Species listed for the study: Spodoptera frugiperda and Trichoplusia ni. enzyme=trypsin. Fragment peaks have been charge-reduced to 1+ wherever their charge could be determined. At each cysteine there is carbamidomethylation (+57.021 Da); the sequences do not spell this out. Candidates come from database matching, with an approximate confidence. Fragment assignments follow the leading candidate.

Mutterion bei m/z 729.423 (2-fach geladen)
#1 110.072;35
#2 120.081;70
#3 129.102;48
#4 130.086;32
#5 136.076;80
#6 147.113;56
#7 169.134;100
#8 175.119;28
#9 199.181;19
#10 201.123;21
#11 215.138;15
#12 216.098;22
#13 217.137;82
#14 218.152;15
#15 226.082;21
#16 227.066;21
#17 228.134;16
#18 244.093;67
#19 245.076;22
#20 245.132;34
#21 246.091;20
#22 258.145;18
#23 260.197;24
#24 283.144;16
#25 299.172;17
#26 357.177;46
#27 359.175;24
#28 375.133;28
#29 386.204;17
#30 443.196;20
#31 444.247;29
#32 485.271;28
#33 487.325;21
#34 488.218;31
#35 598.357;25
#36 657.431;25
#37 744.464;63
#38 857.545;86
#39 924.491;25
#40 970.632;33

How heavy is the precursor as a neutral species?
That works out to 1456.831 Da: (m/z − 1.00728) × 2.

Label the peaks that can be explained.
y1-H2O 129.102 | y1-NH3 130.086 | y1 147.113 | a2 217.137 | b2 245.132 | LSG internal 258.145 | y2 260.197 | GIQ internal 299.172 | NEI internal 357.177 | b3 359.175 | MNE internal 375.133 | SGIQ internal 386.204 | y4 487.325 | b4 488.218 | y11-H2O 2+ 598.357 | y6 657.431 | y7 744.464 | y8 857.545 | y9 970.632

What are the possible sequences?
LMNEILSGIQVIK - 0.99

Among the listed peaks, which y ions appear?
y1, y2, y4, y6, y7, y8 and y9.

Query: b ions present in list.
b2, b3 and b4.

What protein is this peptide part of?
Probable multidrug resistance-associated protein lethal(2)03659 isoform X1 (LOC118263137, A0A9R0EFW1, Spodoptera frugiperda), residues 315 to 327; number of other genes with the same peptide: 2.

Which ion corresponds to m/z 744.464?
The peak at m/z 744.464 belongs to y7, i.e. the last 7 residues (SGIQVIK), charge 1+.